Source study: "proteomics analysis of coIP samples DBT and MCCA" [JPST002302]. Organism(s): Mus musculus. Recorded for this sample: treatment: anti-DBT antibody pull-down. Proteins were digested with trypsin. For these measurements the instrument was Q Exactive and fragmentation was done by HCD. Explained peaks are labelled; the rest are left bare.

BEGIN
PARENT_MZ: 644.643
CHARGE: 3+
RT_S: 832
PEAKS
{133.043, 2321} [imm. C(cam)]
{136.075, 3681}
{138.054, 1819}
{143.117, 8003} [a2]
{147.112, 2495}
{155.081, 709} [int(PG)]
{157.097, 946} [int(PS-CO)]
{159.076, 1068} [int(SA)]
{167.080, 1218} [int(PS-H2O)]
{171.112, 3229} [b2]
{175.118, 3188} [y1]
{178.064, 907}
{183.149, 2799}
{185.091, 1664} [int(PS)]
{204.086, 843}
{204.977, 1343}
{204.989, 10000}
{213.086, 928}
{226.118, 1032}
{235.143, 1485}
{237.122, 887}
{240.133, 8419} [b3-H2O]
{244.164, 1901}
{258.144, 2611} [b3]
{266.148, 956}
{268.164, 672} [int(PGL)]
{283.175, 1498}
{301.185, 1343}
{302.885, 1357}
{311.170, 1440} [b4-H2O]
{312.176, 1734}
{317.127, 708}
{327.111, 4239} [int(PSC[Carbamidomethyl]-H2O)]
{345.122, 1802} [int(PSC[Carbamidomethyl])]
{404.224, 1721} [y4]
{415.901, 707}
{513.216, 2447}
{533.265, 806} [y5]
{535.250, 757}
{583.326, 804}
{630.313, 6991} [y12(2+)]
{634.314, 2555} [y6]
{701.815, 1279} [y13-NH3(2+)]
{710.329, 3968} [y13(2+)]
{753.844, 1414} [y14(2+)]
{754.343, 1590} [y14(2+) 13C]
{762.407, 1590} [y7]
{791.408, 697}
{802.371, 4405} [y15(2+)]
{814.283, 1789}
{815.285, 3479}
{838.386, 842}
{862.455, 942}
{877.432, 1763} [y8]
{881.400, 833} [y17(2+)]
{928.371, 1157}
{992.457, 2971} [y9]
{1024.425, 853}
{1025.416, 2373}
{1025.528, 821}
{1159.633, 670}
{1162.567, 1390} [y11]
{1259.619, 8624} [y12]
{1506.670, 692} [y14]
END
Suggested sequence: GLSAPSC[Carbamidomethyl]PGLDDKTEASAR
Match probability: 0.99
Formula: C78H130N24O31S; Calculated monoisotopic mass: 1930.9055 Da; Share of listed intensity explained: 60%; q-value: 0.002; From protein: Perilipin-1 (Plin1, Q8CGN5); Position in protein: 458-476; Organism: Mus musculus